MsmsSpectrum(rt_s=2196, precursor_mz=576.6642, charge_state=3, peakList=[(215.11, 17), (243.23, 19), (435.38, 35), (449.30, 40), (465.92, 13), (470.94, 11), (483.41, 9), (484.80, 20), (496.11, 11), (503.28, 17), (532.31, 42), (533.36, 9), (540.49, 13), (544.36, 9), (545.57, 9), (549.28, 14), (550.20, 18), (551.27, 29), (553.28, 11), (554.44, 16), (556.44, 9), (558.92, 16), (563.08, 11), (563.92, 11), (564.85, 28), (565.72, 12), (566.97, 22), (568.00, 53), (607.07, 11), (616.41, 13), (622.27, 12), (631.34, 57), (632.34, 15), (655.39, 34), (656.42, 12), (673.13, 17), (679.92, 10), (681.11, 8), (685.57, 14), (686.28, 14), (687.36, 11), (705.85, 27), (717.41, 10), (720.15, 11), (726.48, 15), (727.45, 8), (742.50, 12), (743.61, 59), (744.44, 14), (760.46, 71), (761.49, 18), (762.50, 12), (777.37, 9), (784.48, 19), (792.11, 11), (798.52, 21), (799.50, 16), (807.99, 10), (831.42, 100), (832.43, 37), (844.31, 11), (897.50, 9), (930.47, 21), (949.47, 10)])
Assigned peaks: b_2 (243.23), b_8^2+ (449.30), y_9^2+ (465.92), b_9^2+ (484.80), y_5 (532.31), y_5 M+1 (533.36), b_10-H2O^2+ (540.49), y_6 (631.34), y_6 M+1 (632.34), y_14^2+ (743.61), y_7 (760.46), y_7 M+1 (761.49), b_7 (798.52), y_15^2+ (807.99), y_8 (831.42), y_8 M+1 (832.43), b_8 (897.50), y_9 (930.47)
Leading candidate: LEDKKAIVAEVNEAAK
Assignment confidence: 99%
Mods: none
Elemental formula: C75H130N20O26
Theoretical neutral mass: 1726.9465 Da
Precursor mass error: +14.0 ppm
Intensity explained: 45%
Backbone bonds with an ion: 7 of 15
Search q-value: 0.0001
Measured neutral mass: 1726.971 Da

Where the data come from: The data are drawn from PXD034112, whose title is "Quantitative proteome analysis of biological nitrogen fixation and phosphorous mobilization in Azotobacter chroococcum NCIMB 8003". Recorded for this sample: organism: Azotobacter chroococcum; strain: NCIMB 8003; material: cells. Cleaved with trypsin. Setup: Orbitrap Fusion, CID. Fragment m/z values are accurate only to about 0.5.